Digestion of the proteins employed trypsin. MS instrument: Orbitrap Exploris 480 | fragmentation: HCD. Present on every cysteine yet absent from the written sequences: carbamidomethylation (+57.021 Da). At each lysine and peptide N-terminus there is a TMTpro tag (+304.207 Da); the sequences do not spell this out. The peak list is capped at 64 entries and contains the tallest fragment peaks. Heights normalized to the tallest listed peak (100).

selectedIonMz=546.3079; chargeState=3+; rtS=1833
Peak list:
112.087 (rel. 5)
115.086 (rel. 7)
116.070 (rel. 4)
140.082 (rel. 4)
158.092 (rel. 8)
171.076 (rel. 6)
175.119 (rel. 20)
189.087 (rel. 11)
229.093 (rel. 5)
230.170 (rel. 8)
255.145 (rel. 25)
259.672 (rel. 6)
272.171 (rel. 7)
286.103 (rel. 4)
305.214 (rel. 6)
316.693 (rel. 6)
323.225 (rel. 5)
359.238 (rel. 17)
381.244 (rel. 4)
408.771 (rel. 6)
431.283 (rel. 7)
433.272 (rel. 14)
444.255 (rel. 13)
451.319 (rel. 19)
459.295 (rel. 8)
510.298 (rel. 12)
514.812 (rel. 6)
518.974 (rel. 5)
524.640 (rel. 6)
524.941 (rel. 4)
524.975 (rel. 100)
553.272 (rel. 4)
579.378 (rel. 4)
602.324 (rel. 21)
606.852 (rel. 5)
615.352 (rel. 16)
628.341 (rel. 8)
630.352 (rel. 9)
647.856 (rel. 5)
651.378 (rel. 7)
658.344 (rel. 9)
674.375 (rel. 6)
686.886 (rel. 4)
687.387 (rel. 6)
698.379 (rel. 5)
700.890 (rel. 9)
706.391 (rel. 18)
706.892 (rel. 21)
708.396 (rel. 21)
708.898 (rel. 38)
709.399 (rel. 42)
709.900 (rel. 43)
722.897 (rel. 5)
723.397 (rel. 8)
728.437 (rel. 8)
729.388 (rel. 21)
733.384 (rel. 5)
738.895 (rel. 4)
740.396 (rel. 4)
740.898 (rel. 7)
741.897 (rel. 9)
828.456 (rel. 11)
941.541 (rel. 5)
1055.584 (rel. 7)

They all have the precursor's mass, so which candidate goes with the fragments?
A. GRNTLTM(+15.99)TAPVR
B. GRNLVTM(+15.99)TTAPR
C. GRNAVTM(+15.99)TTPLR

It's B: GRNLVTM(+15.99)TTAPR. Matched b and y fragment ions: 4 for A, 6 for B and 3 for C.

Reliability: very strong
Ion assignments:
| m/z | ion |
|---|---|
| 112.087 | imm(R-NH3) |
| 158.092 | y1-NH3 |
| 175.119 | y1 |
| 255.145 | y2-NH3 |
| 259.672 | b2²⁺ |
| 272.171 | y2 |
| 305.214 | whole tag |
| 316.693 | b3²⁺ |
| 444.255 | y4 |
| 524.975 | parent-CH4SO³⁺ |
| 615.352 | b3-NH3 |
| 628.341 | y6-CH4SO |
| 647.856 | b9²⁺ |
| 674.375 | b10-H2O²⁺ |
| 722.897 | b11-H2O²⁺ |
| 723.397 | b11-H2O²⁺+i |
| 728.437 | b4-NH3 |
| 729.388 | y7-CH4SO |
| 828.456 | y8-CH4SO |
| 941.541 | y9-CH4SO |
| 1055.584 | y10-CH4SO |